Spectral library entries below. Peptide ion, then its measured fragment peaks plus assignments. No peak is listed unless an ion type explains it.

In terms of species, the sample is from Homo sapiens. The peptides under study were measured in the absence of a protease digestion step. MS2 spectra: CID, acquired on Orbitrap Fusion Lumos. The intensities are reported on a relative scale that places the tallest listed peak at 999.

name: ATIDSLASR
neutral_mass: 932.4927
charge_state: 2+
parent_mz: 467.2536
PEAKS
761.416   999 [y7]
648.333   753 [y6]
583.309   244 [b6-H2O]
533.305   342 [y5]
431.737   109 [y8++]
381.212   311 [y7++]
333.189   504 [y3]
268.166   225 [b3-H2O]
262.151   331 [y2]
173.092   105 [b2]
Conf.: 99%